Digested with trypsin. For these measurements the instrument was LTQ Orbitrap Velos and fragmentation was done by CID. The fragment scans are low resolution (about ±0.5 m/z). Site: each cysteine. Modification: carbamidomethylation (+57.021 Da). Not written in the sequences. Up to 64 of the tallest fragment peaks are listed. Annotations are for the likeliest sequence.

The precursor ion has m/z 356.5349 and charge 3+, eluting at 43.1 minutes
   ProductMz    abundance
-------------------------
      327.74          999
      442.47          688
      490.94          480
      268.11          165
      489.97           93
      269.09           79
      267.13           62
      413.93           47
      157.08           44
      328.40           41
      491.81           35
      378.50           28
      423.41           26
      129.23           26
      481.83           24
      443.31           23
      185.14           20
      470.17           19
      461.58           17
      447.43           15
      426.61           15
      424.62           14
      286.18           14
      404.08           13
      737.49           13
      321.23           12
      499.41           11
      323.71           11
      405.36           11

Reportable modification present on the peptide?
Negative.

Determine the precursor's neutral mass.
Neutral mass = 3 × (m/z − 1.00728) = 1066.583 Da.

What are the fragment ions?
423.41 = y3 +YLK, 378.50 = y6++ +GFK, 413.93 = y7++ +A, 442.47 = y8++ +G, 490.94 = y9++ +P, 327.74 = y9+++, 129.23 = y1-H2O, 481.83 = y9-H2O++

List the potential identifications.
SPGAGFKYLK (99%)